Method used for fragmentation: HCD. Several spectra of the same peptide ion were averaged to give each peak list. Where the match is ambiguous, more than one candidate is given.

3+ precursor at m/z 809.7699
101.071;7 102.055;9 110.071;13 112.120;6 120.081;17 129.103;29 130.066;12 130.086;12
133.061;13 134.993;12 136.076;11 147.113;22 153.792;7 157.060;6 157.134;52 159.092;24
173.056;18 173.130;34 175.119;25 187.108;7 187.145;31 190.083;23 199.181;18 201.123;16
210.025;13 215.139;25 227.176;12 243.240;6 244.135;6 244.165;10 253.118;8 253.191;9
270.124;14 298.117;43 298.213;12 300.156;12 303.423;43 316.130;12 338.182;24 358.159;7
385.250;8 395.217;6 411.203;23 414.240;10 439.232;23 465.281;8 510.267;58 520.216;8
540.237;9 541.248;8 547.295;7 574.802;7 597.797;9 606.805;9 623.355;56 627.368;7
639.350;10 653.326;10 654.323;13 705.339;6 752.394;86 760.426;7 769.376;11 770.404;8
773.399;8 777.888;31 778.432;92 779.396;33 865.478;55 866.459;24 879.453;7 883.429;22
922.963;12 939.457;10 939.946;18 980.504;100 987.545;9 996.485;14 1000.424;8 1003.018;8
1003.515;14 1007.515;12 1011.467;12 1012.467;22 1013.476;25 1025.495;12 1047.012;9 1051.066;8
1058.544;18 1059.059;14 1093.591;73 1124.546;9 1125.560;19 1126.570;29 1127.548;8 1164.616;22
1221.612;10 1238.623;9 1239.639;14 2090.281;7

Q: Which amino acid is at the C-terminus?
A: Arginine, symbol R.

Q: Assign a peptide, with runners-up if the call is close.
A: KYQELM[Oxidation]NVKLALDIEIATYR
Conf.: almost certain
Runners-up: none in contention

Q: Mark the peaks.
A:
y1 175.119
y2 338.182
y3 439.232
y4 510.267
y5 623.355
y6 752.394
y7 865.478
y8 980.504
y9 1093.591
y9²⁺ 547.295
y10 1164.616
b13-NH3²⁺ 773.399
int. LAL 298.213
int. ALD 300.156
int. DIE 358.159
immonium Q 101.071
immonium E 102.055
immonium Y 136.076

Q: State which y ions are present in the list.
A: y1, y2, y3, y4, y5, y6, y7, y8, y9 and y10.

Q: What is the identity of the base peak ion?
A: The peak at m/z 980.504 comes from y8, that is, the last 8 residues (DIEIATYR), charge 1+.

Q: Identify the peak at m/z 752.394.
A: The ion observed at m/z 752.394 is y6. It represents the last 6 residues (EIATYR), charge 1+.